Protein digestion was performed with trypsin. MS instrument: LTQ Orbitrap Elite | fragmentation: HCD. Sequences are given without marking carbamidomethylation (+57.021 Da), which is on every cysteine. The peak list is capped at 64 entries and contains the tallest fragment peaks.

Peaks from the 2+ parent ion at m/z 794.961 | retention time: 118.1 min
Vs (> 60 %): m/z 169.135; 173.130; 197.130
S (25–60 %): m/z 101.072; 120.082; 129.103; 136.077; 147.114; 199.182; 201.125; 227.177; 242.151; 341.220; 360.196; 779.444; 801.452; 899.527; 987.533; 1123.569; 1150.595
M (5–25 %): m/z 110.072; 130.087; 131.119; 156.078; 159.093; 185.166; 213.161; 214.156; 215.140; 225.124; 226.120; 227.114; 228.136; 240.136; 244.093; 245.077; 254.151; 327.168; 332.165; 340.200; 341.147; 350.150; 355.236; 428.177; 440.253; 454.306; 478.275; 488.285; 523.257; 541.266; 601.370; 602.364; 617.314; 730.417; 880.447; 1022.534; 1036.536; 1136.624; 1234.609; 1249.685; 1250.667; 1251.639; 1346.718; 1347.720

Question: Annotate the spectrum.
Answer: 101.072 [immonium Q] | 341.220 [b3] | 779.444 [y8] | 213.161 [b2] | 156.078 [y1] | 185.166 [a2] | 1022.534 [y10] | 454.306 [b4] | 110.072 [immonium H] | 340.200 [y3] | 227.114 [y2]

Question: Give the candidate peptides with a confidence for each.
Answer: VLQLINEPSAALLAH
Probability: 99%
Lower-ranked matches: n/a

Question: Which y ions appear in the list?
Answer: y1, y2, y3, y8 and y10.

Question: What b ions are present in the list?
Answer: b2, b3 and b4.